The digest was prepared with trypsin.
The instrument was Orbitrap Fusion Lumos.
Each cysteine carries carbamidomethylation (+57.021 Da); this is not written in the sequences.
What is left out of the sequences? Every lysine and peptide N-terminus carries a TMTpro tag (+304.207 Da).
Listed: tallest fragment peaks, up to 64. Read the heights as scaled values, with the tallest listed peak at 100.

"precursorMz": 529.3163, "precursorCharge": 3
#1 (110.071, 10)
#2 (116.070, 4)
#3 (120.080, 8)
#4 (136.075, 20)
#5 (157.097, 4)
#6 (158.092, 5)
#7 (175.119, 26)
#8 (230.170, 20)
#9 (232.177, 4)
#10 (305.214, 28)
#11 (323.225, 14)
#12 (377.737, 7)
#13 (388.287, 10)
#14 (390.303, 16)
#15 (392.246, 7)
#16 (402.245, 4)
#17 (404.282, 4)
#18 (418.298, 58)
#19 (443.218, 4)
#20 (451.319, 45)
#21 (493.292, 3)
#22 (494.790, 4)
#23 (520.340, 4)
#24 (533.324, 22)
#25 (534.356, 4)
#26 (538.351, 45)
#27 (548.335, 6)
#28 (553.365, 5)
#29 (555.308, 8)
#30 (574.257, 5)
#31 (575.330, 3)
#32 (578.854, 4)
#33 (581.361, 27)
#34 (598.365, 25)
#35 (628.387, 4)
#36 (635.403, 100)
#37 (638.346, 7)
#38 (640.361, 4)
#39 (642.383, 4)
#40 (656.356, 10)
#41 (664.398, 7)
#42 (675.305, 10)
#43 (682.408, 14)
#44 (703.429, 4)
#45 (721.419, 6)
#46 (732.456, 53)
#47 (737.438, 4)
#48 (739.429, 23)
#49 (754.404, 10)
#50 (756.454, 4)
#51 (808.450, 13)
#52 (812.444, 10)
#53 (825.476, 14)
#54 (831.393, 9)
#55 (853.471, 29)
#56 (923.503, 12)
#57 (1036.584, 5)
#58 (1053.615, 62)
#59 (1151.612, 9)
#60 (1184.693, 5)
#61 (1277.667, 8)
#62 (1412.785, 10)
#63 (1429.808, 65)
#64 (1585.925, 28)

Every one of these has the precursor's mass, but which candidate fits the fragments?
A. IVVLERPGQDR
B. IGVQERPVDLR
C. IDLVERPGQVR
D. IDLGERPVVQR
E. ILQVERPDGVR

Candidate D. Looking at matched b and y ions, we get 2 for A, 2 for B, 6 for C, 11 for D and 2 for E.

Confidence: confident, 99%
Assignments:
- 175.119: y1
- 402.245: y3
- 598.365: y5
- 377.737: y6^2+
- 1053.615: y9
- 418.298: b1
- 533.324: b2
- 703.429: b4
- 494.790: b6^2+
- 1184.693: b8
- 642.383: b9^2+
- 158.092: y1-NH3
- 737.438: y6-NH3
- 923.503: y8-NH3
- 1036.584: y9-NH3
- 1151.612: y10-NH3
- 390.303: a1
- 1585.925: p
- 305.214: cleaved tag